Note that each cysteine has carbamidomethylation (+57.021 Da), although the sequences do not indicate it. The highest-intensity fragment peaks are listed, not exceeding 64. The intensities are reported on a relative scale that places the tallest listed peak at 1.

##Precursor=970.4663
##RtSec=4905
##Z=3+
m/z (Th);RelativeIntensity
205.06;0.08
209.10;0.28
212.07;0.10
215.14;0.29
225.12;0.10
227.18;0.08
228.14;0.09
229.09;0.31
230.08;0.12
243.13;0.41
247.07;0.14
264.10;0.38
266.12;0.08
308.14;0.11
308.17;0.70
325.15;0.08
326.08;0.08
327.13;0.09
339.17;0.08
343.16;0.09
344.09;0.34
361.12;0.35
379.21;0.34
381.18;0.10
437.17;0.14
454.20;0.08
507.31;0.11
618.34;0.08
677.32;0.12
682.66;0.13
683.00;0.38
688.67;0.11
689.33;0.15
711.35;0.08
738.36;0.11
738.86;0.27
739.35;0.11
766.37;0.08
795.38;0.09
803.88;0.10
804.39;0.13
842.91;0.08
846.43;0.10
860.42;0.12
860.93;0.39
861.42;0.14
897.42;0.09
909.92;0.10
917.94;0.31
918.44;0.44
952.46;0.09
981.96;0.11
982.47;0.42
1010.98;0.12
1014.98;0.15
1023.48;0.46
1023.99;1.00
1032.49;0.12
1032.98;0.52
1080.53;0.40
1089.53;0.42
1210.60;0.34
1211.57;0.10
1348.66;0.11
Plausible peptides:
- VAHAKEENLSMHQMLDQTLLELNNM, 0.90
Mods: none
Elemental formula: C122H201N35O41S3
Monoisotopic mass: 2908.3881 Da
Intensity explained: 58%
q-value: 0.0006
Residues whose order the peaks leave open: V1-H3, E6-M11, H12-Q13, L19-N23, N24-M25
Peak labels: 209.10 internal-AH, 215.14 internal-TL, 225.12 internal-LE-H2O, 227.18 internal-LL, 228.14 internal-NL, 229.09 internal-NN, 243.13 internal-LE, 247.07 y2-NH3+, 264.10 y2+, 266.12 internal-HQ, 308.17 b3+, 361.12 y3-NH3+, 379.21 b4+, 507.31 b5+, 618.34 b6-H2O+, 738.36 b13++, 795.38 b14-NH3++, 803.88 b14++, 804.39 b14++ isotope, 846.43 y7+, 860.42 b15++, 861.42 b8-H2O+, 917.94 b16++, 918.44 b16++ isotope, 981.96 b17++, 1023.48 b18-H2O++, 1023.99 b18-NH3++, 1032.49 b18++, 1080.53 b19-NH3++, 1210.60 b11+

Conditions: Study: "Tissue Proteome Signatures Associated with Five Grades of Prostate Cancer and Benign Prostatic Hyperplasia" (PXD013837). The sample under study is from Homo sapiens. Sample details: material: prostate tissue; clinical group: benign prostatic hyperplasia. Protease used: trypsin. Fragment spectra were generated by HCD and measured on Q Exactive.